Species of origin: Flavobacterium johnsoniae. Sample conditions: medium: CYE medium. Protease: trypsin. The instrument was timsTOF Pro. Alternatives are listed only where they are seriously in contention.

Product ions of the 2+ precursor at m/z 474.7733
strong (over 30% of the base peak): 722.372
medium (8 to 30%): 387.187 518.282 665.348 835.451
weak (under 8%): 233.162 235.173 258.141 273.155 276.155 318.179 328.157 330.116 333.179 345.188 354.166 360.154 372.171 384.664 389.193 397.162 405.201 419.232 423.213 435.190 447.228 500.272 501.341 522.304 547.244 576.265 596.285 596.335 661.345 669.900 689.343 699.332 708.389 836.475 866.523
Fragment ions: [(276.16, "y2"), (405.20, "y3"), (518.28, "y4"), (665.35, "y5"), (333.18, "y5^2"), (722.37, "y6"), (835.45, "y7"), (258.14, "y2-H2O"), (387.19, "y3-H2O"), (500.27, "y4-H2O"), (318.18, "internal-IGF")]
Proposed peptide: LIGFLEEK
How sure: 99%
Not ruled out: none close
PTMs: none | Molecular formula: C45H73N9O13 | Bond coverage: 6 of 7 | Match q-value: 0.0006 | Taxon: Flavobacterium johnsoniae | Measured neutral mass: 947.532 Da